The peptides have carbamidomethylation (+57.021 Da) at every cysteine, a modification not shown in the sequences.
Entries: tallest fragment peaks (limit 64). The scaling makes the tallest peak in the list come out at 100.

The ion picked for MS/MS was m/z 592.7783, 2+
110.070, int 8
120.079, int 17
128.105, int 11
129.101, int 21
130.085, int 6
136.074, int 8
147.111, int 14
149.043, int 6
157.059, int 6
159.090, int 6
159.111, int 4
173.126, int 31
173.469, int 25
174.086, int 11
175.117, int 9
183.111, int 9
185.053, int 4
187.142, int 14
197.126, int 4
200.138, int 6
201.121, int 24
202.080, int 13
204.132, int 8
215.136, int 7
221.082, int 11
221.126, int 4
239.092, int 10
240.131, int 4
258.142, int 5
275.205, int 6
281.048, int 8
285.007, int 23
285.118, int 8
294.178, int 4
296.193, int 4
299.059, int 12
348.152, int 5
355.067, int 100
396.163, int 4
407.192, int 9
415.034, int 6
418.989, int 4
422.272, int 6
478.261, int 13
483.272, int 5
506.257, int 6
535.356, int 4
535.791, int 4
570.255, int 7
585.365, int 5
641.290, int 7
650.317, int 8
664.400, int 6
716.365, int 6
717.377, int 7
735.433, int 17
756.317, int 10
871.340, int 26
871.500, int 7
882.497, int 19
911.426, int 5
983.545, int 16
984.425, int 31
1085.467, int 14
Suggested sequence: VTLDDAYMEK
Est. probability: 99%
Could also be: none
Molecular formula: C51H81N11O19S | Monoisotopic mass: 1183.5431 Da | Bonds covered: 8 of 9 | Stretches of unproven order: M8-E9
Explained peaks: 147.11 [y1] | 407.19 [y3] | 570.26 [y4] | 641.29 [y5] | 756.32 [y6] | 871.34 [y7] | 984.43 [y8] | 1085.47 [y9] | 201.12 [b2] | 129.10 [y1-H2O] | 130.09 [y1-NH3] | 258.14 [y2-H2O] | 183.11 [b2-H2O] | 296.19 [b3-H2O] | 173.13 [a2] | 136.07 [immonium Y]
Probable co-eluting peptide: NSTFAEIFKK/2 at m/z 592.82, with 202.08 [b2] | 275.21 [y2] | 422.27 [y3] | 535.36 [y4] | 664.40 [y5] | 735.43 [y6] | 882.50 [y7] | 983.55 [y8]

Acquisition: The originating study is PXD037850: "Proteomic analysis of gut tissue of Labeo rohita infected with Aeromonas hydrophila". Taxon: Labeo rohita. Sample details: material: intestine tissue; treatment: vehicle (PBS injection); time: 48 hours post infection. Enzyme used for proteolysis: trypsin. The fragmentation method was HCD, and the measurements were made on Orbitrap Fusion.